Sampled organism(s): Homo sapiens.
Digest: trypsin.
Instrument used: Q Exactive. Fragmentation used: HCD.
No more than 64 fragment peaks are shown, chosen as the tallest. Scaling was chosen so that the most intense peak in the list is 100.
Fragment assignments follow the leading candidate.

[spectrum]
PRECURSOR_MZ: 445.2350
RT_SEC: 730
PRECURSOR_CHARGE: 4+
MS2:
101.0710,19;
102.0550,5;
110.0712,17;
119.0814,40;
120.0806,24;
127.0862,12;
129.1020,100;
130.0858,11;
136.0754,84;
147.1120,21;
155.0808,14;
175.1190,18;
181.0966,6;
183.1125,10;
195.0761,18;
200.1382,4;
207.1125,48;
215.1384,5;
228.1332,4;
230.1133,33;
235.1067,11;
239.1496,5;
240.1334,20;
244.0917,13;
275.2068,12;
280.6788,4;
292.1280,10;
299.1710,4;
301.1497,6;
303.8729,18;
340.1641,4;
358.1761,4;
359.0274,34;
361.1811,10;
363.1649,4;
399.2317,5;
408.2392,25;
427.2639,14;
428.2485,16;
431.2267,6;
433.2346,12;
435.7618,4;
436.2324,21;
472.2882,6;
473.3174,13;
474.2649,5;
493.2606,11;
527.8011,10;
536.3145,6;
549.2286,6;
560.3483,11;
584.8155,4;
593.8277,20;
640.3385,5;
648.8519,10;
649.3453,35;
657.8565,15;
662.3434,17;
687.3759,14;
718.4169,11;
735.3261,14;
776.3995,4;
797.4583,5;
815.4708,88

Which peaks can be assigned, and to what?
Q immonium = 101.0710, int(PG-28) = 127.0862, y1-18 = 129.1020, y1-17 = 130.0858, Y immonium = 136.0754, y1 = 147.1120, int(PG) = 155.0808, y3-17^2 = 200.1382, int(AY-28) = 207.1125, b2 = 230.1133, int(AY) = 235.1067, int(QD) = 244.0917, y5^2 = 280.6788, int(YQ) = 292.1280, b3 = 301.1497, int(QAY) = 363.1649, y8-18^2 = 399.2317, y8^2 = 408.2392, y9^2 = 472.2882, y4 = 473.3174, y13^3 = 493.2606, y10-17^2 = 527.8011, y10^2 = 536.3145, y5 = 560.3483, y11^2 = 593.8277, y12-18^2 = 648.8519, y12-17^2 = 649.3453, y12^2 = 657.8565, y7 = 718.4169, y8-18 = 797.4583, y8 = 815.4708

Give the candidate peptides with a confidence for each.
TQAYQDQKPGTSGLRK, confident, 99%

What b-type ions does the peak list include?
b2 and b3.

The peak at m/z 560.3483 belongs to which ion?
Peak at m/z 560.3483, assigned y5: the last 5 residues (SGLRK), charge 1+.

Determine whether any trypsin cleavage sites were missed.
Number missed: 1, directly after R15.